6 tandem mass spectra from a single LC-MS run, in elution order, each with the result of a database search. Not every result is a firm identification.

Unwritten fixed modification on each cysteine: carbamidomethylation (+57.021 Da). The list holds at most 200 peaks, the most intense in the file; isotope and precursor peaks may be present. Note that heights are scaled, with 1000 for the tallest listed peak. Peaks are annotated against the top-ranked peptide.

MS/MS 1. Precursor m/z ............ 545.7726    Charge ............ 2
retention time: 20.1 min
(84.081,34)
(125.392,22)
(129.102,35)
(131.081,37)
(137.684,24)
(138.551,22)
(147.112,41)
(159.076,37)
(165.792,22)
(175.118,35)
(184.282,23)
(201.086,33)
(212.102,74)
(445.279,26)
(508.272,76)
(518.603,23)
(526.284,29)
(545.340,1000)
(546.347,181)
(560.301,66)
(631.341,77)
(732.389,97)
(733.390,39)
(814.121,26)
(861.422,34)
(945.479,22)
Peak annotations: 147.112: y1 +K; 445.279: y4 +GQI; 560.301: y5 +N(+0.98); 631.341: y6 +A; 732.389: y7 +T; 861.422: y8 +E; 159.076: b2 +AS; 129.102: y1-H2O; 212.102: b3-H2O; 131.081: a2; 201.086: internal AE; 84.081: imm(K-NH3); 733.390: y7 isotope
Hits: {"ASAETAN(+0.98)GQIK": "98%"}
Precursor error: +0.4 ppm

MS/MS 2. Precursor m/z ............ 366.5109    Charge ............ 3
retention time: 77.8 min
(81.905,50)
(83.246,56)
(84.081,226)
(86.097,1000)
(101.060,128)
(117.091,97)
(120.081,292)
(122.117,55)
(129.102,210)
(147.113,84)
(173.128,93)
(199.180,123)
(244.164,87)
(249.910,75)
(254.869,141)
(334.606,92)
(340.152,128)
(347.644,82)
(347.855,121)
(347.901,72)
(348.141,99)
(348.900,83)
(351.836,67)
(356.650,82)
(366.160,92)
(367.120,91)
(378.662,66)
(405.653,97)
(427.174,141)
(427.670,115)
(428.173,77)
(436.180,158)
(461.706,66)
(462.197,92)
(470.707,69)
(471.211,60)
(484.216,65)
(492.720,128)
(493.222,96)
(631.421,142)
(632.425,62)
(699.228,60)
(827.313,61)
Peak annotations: 147.113: y1 +K; 244.164: y2 +P; 378.662: y6²⁺; 436.180: y7²⁺ +D; 492.720: y8²⁺ +I; 129.102: y1-H2O; 427.174: y7-H2O²⁺; 484.216: y8-NH3²⁺; 199.180: a2; 84.081: imm(K-NH3); 86.097: imm(L/I); 120.081: imm(F); 493.222: y8²⁺ isotope
Hits: {"LIDTPEFPK with a calcium ion in place of two protons (+37.947 Da); the site is not settled": "90%"}

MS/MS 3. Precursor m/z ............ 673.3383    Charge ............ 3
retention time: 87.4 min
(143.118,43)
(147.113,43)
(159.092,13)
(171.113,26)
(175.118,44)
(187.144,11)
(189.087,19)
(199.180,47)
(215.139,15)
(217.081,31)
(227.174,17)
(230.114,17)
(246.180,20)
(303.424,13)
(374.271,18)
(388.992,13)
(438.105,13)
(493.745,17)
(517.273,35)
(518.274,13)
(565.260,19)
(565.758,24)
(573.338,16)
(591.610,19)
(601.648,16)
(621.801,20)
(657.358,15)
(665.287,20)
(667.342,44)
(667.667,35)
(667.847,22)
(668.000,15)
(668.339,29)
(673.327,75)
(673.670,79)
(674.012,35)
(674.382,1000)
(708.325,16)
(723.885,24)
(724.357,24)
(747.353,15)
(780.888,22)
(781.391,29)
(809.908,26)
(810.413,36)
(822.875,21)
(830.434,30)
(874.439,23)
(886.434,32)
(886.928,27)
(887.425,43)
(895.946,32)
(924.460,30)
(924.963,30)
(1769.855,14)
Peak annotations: 147.113: y1 +K; 246.180: y2 +V; 374.271: y3 +K; 780.888: y13²⁺; 217.081: b2 +SE; 565.260: b9²⁺; 665.287: b11²⁺ +AE; 822.875: b14²⁺ +LSD; 189.087: a2; 667.342: precursor-H2O³⁺; 667.667: precursor-NH3³⁺; 565.758: b9²⁺ isotope; 668.000: precursor-NH3³⁺ isotope; 668.339: precursor-NH3³⁺ 2nd isotope; 781.391: y13²⁺ isotope
Hits: {"SEIKLYEIDAELSDKVK plus a calcium ion in place of two protons (+37.947 Da), site not determined": "40%"}

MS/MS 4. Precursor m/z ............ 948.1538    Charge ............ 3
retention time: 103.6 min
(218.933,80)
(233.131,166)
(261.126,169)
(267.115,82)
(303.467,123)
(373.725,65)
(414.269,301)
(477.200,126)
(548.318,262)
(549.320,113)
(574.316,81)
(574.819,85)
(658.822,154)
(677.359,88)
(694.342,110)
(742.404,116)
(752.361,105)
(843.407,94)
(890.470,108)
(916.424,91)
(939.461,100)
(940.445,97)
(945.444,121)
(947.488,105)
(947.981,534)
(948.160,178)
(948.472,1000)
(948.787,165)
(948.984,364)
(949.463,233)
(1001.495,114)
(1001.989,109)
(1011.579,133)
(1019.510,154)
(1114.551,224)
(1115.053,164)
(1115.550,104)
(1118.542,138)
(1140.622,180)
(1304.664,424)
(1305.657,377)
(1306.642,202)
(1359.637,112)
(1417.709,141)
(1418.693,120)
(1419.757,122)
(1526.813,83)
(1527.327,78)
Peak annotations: 414.269: y4; 742.404: y7 +AQQ(+0.98); 1011.579: y10 +GLV; 1140.622: y11 +E; 1526.813: y15; 658.822: b13²⁺; 694.342: b14²⁺ +A; 916.424: b18²⁺; 1001.495: b20²⁺ +GL; 1001.989: b20²⁺ isotope
Hits: {"SPFGGGVHTPELHADSLEGLVAQQ(+0.98)PGLK": "45%", "SPFGGGVHTPELHADSLEGLVAQ(+0.98)QPGLK": "40%"}

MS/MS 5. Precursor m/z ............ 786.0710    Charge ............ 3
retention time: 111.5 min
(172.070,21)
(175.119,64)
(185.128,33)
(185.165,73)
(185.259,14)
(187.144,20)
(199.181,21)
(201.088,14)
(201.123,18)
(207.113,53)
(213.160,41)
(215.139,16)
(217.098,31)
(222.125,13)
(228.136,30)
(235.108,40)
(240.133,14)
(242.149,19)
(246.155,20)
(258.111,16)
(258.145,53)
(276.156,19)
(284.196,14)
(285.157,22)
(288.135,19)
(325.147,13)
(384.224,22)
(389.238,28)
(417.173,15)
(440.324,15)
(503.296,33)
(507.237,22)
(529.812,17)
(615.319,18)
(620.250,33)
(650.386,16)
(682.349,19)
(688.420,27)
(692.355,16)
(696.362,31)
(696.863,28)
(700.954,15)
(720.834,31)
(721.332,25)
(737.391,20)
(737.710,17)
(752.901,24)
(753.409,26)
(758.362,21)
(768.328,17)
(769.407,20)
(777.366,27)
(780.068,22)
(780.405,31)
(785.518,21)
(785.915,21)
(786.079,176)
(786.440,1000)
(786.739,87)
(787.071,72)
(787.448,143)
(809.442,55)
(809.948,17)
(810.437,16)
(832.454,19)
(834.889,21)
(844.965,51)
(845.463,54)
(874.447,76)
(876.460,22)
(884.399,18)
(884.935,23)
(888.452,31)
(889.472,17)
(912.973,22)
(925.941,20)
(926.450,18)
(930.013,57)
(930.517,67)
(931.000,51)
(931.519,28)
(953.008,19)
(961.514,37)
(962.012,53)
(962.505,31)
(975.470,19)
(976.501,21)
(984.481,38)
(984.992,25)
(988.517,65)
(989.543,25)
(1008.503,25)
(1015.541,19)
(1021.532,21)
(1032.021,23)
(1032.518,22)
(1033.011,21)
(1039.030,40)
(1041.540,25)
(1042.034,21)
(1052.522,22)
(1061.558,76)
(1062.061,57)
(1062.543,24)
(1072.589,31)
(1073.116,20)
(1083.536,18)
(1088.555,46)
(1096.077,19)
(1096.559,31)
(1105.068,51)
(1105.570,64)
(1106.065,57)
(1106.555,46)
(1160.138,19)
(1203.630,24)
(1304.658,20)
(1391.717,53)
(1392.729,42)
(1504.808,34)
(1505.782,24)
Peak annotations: 276.156: y2 +EK; 389.238: y3 +L; 688.420: y6 +VTV; 876.460: y15²⁺; 961.514: y17²⁺ +GI; 1061.558: y19²⁺ +AE; 1105.068: y20²⁺ +S; 235.108: b2 +FS; 507.237: b9²⁺; 720.834: b13²⁺; 777.366: b14²⁺ +I; 834.889: b15²⁺ +D; 984.481: b18²⁺ +VTV; 258.145: y2-H2O; 953.008: y17-NH3²⁺; 1096.077: y20-H2O²⁺; 217.098: b2-H2O; 288.135: b3-H2O; 417.173: b4-H2O; 925.941: b17-H2O²⁺; 975.470: b18-H2O²⁺; 1032.021: b19-H2O²⁺; 1096.559: b20-H2O²⁺; 207.113: a2; 780.068: precursor-H2O³⁺; 258.111: internal AEG; 284.196: internal GII; 721.332: b13²⁺ isotope; 780.405: precursor-H2O³⁺ isotope; 926.450: b17-H2O²⁺ isotope; 962.012: y17²⁺ isotope; 1032.518: b19-H2O²⁺ isotope; 1033.011: b19-H2O²⁺ 2nd isotope; 1062.061: y19²⁺ isotope; 1105.570: y20²⁺ isotope; 1106.065: y20²⁺ 2nd isotope
Hits: {"FSAEGIIEKQEGLIDVTVLEK with a calcium ion in place of two protons (+37.947 Da); the site is not settled": "90%"}

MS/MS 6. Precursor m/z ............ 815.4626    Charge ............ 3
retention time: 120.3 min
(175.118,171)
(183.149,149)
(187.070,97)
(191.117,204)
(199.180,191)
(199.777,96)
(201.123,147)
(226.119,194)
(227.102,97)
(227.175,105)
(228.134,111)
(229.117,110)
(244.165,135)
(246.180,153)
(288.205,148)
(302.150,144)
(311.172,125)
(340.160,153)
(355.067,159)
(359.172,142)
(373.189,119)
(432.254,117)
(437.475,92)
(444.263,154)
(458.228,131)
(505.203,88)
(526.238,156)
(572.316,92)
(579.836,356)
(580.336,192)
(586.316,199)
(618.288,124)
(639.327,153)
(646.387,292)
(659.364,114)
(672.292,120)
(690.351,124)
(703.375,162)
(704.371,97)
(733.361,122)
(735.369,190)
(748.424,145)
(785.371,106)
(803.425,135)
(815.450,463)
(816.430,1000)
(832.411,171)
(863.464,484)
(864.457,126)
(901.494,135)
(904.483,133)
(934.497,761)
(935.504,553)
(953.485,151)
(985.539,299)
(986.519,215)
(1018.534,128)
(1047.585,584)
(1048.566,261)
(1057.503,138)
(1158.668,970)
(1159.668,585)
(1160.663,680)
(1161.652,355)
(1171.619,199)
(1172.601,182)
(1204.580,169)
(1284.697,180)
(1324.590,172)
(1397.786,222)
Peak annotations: 246.180: y2 +VK; 748.424: y6; 863.464: y7 +D; 934.497: y8 +A; 1047.585: y9 +I; 1160.663: y10 +L; 646.387: b6; 985.539: b9 +PQN; 1171.619: b10 +W; 586.316: b10²⁺; 1284.697: b11 +L; 1397.786: b12 +L; 986.519: b17²⁺; 572.316: y10-NH3²⁺; 904.483: b16-NH3²⁺; 340.160: internal PQN; 505.203: internal DQFN; 526.238: internal PQNW; 935.504: y8 isotope
Hits: {"KLGLSFPQNWLLIADQFNIVK": "99%"}
Precursor error: +1.3 ppm; Termini: one end was not made by the enzyme

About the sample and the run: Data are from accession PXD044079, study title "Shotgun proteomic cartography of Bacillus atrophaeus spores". Species of origin: Bacillus atrophaeus ATCC 9372. Recorded for this sample: strain: ATCC 9372; material: spores; extract: SDS-PAGE single band, trypsin digest. Proteolysis was carried out with trypsin. MS/MS acquired on Q Exactive HF.